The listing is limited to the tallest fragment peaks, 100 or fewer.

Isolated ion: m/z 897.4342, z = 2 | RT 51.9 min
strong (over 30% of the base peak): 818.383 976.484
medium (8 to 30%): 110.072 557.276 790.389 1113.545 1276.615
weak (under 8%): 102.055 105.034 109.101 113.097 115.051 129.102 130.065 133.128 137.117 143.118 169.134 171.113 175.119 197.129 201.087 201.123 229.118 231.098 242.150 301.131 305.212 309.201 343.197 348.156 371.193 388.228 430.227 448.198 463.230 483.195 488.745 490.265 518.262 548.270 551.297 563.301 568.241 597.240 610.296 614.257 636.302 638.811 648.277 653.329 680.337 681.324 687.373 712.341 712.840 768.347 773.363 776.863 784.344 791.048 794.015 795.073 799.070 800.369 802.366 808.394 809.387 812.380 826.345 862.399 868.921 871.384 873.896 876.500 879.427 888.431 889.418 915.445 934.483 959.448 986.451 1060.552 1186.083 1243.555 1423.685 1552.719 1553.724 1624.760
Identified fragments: E immonium (102.055), H immonium (110.072), a2 (143.118), b2 (171.113), y1 (175.119), int. AE (201.087), b3 (242.150), int. YH (301.131), a4 (343.197), int. AEF (348.156), b4 (371.193), y3 (388.228), int. FYH (448.198), y8²⁺ (488.745), a5 (490.265), b5 (518.262), y9-H2O²⁺ (548.270), y4 (551.297), y9²⁺ (557.276), y10²⁺ (638.811), a6 (653.329), y5 (680.337), b6 (681.324), y11²⁺ (712.341), y11²⁺ 13C (712.840), y12-NH3²⁺ (768.347), y12²⁺ (776.863), y6-H2O (790.389), b7-H2O (800.369), y6 (808.394), y13²⁺ (812.380), b7 (818.383), y7-NH3 (862.399), y14²⁺ (868.921), y7 (879.427), p-H2O²⁺ (888.431), b8 (915.445), y8-NH3 (959.448), y8 (976.484), y9 (1113.545), y10 (1276.615), y11 (1423.685), y12 (1552.719), y12 13C (1553.724)
Best hit: GLAEFYHPAQEYNVR
Probability correct: 99%
Modified residues: none; Chemical formula: C82H116N22O24; Monoisotopic mass: 1792.8533 Da; Error: +0.3 ppm; Explained intensity: 81%; Cleavages seen: 13 of 14; Species: Homo sapiens; Neutral mass: 1792.854 Da; Residues whose order the peaks leave open: N13-V14

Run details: Derived from Homo sapiens. Experimental condition: strain: Jurkat; extract: K-GG peptide immunoprecipitation; method: SILAC triple labelling (light/medium/heavy), basic reversed-phase fractionation; fraction: basic reversed-phase fraction 8. For these spectra the fragmentation method was HCD.